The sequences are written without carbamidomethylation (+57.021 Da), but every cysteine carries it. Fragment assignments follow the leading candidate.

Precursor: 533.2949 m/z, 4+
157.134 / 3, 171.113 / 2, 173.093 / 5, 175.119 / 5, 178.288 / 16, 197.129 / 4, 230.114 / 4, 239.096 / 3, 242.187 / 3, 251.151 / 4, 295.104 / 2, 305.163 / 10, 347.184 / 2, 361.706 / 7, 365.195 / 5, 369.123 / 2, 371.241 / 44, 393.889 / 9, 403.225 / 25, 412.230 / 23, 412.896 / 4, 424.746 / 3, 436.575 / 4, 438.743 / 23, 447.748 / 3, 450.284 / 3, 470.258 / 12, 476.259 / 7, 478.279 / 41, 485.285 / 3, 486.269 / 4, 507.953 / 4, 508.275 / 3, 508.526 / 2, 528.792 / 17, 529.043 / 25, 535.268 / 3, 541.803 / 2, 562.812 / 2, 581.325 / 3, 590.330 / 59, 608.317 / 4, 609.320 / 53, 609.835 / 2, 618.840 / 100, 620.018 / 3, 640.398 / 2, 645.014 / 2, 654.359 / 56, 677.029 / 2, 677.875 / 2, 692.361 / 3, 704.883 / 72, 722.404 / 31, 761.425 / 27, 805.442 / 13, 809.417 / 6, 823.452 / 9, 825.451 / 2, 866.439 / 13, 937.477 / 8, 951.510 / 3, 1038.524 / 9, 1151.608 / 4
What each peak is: 175.119 y1 +R, 371.241 y3 +PV, 486.269 y4 +D, 825.451 y7 +EPL, 541.803 y9++ +TR, 590.330 y10++ +P, 393.889 y10+++, 618.840 y11++ +G, 412.896 y11+++, 654.359 y12++ +A, 436.575 y12+++, 704.883 y13++ +T, 470.258 y13+++, 761.425 y14++ +I, 507.953 y14+++, 251.151 b2 +HL, 365.195 b3 +N, 478.279 b4 +I, 609.320 b5 +M, 305.163 b5++, 722.404 b6 +I, 361.706 b6++, 823.452 b7 +T, 412.230 b7++, 447.748 b8++ +A, 951.510 b9 +G, 476.259 b9++, 581.325 y10-H2O++, 609.835 y11-H2O++, 347.184 b3-H2O, 805.442 b7-H2O, 403.225 b7-H2O++, 438.743 b8-H2O++, 450.284 a4, 528.792 precursor-H2O++++, 529.043 precursor-NH3++++, 173.093 TA internal, 197.129 PV internal, 230.114 TAG internal
Assignment: HLNIMITAGPTREPLDPVR
P(correct): 99%
PTMs: none; Molecular formula: C93H156N28O27S; Calculated monoisotopic mass: 2129.1415 Da; Mass error: +4.2 ppm; Cleavages seen: 13 of 18; Protein match: Coenzyme A biosynthesis bifunctional protein CoaBC (coaBC, P0ABQ0); Species: Escherichia coli

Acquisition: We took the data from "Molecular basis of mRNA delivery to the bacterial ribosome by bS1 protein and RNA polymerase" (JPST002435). The analysed material came from Escherichia coli. Conditions of this sample: fraction: peptide SEC fraction 8. Digestion was done with trypsin. Acquired on Orbitrap Fusion Lumos with HCD.